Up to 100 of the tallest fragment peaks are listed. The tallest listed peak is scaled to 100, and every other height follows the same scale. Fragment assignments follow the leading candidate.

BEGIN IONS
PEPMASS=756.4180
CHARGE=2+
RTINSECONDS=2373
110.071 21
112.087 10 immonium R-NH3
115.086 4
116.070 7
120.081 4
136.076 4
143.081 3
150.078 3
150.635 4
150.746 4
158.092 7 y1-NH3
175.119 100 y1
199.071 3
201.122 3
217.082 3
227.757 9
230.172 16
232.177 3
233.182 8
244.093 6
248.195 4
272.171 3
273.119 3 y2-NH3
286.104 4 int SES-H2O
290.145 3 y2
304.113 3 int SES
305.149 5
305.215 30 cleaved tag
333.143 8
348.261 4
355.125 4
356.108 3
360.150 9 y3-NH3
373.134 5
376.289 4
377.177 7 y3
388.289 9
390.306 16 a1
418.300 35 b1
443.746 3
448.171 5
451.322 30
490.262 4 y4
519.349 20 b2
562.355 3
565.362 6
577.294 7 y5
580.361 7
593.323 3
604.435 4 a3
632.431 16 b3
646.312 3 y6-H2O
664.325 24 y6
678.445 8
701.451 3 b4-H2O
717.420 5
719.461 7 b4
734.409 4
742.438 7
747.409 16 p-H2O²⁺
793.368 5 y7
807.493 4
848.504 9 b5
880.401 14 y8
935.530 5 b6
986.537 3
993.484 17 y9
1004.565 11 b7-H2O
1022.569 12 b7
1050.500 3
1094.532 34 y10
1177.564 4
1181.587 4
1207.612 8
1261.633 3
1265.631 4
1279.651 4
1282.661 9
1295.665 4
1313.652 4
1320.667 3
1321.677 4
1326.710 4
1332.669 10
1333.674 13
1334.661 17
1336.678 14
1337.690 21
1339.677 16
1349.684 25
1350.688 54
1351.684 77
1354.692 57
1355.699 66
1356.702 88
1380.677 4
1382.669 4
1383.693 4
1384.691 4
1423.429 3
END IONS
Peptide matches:
* (+304.21)-LTISESSISDR 99%
Modifications: a TMTpro tag on the N-terminus
Calculated mass: 1510.8163 Da
Intensity explained: 36%
Source protein: RING finger and SPRY domain-containing protein 1 (RSPRY1, Q96DX4)
Taxon: Homo sapiens
Residues whose order the peaks leave open: none

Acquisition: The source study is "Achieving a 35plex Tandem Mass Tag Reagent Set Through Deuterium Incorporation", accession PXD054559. The sample is from Homo sapiens. Recorded for this sample: material: cells. The peptides come from proteins digested with trypsin. Dissociation method: HCD.